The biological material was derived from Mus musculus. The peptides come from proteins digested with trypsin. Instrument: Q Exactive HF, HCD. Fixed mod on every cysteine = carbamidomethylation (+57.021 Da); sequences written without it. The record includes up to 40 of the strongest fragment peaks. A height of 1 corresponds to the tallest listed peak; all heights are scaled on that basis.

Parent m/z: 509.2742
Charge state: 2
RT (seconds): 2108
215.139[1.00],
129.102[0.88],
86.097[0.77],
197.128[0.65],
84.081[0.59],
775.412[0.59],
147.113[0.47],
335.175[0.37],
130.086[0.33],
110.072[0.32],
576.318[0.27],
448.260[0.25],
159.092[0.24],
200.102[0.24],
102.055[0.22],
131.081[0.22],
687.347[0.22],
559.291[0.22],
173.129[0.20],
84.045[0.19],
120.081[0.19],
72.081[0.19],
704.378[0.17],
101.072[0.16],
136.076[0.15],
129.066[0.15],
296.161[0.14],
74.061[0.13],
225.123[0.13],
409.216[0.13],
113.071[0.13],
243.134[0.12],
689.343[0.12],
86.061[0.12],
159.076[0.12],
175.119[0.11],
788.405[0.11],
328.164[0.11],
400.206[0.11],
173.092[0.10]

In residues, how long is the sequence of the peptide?
A total of 9 residues.

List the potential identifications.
{"EIAQQLGMK": "secure, 99%"}

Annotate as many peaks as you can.
147.113 = y1+, 335.175 = y3+, 448.260 = y4+, 576.318 = y5+, 704.378 = y6+, 775.412 = y7+, 243.134 = b2+, 129.102 = y1-H2O+, 130.086 = y1-NH3+, 559.291 = y5-NH3+, 687.347 = y6-NH3+, 225.123 = b2-H2O+, 296.161 = b3-H2O+, 102.055 = a1+, 215.139 = a2+, 200.102 = internal AQ, 328.164 = internal AQQ, 84.045 = imm. E-H2O, 84.081 = imm. K-NH3, 86.097 = imm. L/I, 101.072 = imm. Q